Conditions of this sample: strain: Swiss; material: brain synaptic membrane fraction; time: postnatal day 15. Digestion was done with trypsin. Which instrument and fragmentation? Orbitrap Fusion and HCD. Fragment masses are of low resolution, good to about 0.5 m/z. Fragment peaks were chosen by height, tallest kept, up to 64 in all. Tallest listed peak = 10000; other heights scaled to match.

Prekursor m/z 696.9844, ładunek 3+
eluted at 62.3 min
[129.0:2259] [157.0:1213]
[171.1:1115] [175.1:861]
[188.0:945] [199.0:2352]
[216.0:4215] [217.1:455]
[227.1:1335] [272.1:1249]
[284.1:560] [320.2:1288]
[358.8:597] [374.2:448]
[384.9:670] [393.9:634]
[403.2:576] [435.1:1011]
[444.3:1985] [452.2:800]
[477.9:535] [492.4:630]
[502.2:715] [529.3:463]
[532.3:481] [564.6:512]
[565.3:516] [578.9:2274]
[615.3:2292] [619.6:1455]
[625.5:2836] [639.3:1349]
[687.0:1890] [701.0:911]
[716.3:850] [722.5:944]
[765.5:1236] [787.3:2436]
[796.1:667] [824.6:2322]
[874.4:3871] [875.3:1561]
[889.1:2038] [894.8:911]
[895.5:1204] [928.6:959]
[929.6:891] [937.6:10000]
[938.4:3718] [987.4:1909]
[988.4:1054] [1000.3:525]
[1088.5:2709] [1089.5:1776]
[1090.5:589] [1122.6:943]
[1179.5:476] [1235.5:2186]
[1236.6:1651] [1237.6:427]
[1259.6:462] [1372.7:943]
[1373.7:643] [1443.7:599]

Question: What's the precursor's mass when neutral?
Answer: 2087.931 Da, calculated as (m/z − 1.00728) × 3.

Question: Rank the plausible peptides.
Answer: TNPEGFAHFTLSGDYYNR (confidence 99%)

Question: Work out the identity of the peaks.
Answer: 175.1 [y1], 188.0 [a2], 199.0 [b2-NH3], 216.0 [b2], 227.1 [y3^2], 272.1 [y2-NH3], 452.2 [y3], 492.4 [b9-H2O^2], 615.3 [y4], 625.5 [y16^3], 687.0 [y11^2], 722.5 [y12^2], 787.3 [y6], 796.1 [y13^2], 824.6 [y14^2], 874.4 [y7], 875.3 [y7 M+1], 889.1 [y15^2], 928.6 [y16-H2O^2], 937.6 [y16^2], 987.4 [y8], 988.4 [y8 M+1], 1088.5 [y9], 1089.5 [y9 M+1], 1235.5 [y10], 1236.6 [y10 M+1], 1372.7 [y11], 1373.7 [y11 M+1], 1443.7 [y12]

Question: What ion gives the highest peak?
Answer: m/z 937.6 corresponds to y16^2, i.e. the last 16 residues (PEGFAHFTLSGDYYNR), charge 2+.

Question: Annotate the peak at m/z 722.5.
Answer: The peak at m/z 722.5 belongs to y12^2, i.e. the last 12 residues (AHFTLSGDYYNR), charge 2+.